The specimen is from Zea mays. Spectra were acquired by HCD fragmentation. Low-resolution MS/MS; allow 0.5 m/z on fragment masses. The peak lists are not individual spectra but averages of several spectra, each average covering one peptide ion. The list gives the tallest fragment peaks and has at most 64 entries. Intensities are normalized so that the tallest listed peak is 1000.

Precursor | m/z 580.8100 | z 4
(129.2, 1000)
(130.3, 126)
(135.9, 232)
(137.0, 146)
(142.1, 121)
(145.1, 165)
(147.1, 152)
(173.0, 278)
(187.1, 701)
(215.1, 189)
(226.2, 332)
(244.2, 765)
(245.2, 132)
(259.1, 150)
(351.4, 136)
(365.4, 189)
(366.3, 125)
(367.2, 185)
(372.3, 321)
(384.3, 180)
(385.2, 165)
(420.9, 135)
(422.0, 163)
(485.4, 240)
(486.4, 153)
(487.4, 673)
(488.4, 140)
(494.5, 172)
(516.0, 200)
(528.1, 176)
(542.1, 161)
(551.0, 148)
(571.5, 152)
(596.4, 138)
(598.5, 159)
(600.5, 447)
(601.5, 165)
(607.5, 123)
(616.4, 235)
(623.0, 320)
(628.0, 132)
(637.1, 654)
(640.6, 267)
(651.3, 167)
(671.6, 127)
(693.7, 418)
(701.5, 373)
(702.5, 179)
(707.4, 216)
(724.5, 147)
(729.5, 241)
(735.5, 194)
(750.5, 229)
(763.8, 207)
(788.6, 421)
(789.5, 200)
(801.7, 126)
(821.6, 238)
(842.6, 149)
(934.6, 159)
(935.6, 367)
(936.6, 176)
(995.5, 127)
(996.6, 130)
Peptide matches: {"GDEEILHVHEIIFSTIDKPK": "secure"}
PTMs: none | Molecular formula: C105H166N26O33 | Backbone bonds with an ion: 11 of 19
Interpreted peaks: y1-H2O (129.2), y2 (244.2), y4 (487.4), b11++ (637.1), y5 (600.5), y7 (788.6), b12++ (693.7), y6 (701.5), y8 (935.6), y2-H2O (226.2), y3 (372.3), b2 (173.0), y7 M+1 (789.5), b9++ (516.0), y6 M+1 (702.5), y8 M+1 (936.6), y5 M+1 (601.5), a2 (145.1), b10-H2O++ (571.5), y1 (147.1), y4 M+1 (488.4), y6++ (351.4), b11-H2O++ (628.0), b14-H2O++ (801.7)